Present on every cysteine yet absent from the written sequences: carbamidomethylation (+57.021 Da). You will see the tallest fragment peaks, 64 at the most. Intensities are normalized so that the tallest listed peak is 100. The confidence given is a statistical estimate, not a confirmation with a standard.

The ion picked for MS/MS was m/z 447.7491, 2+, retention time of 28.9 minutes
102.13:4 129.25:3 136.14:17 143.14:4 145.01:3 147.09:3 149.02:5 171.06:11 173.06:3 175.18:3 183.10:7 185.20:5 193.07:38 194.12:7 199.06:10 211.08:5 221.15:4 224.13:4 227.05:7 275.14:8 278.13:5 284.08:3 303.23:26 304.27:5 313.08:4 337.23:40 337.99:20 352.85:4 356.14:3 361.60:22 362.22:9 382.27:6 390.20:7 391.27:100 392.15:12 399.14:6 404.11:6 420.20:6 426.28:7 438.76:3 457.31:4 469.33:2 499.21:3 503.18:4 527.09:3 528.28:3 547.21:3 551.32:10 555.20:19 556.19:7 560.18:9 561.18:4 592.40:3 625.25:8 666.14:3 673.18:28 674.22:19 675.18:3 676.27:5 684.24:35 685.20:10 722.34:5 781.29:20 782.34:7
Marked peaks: 185.20 is y1+ | 313.08 is y2+ | 426.28 is y3+ | 555.20 is y4+ | 684.24 is y5+ | 781.29 is y6+ | 391.27 is y6++ | 211.08 is b2+ | 193.07 is b2-H2O+ | 183.10 is a2+ | 556.19 is y4+ M+1 | 685.20 is y5+ M+1 | 782.34 is y6+ M+1
Match: LPEEIQR[+10.0083] 99%
Molecular formula: C32[13C]6H65N7[15N]4O13; Theoretical neutral mass: 893.4846 Da; Mass error: -1.1 ppm; Matched intensity: 40%; Measured neutral mass: 893.484 Da; Order not fixed by the main ion series: none

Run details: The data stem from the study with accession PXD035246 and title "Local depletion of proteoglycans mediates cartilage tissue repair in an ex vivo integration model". Sample source (organism): Sus scrofa domesticus. Conditions of this sample: material: articular cartilage explant; medium: SILAC DMEM with 10% dialyzed FBS, heavy arginine and lysine. Enzyme used for proteolysis: trypsin. Instrument and fragmentation method: Orbitrap Fusion Lumos, HCD. Fragment m/z values are accurate only to about 0.5.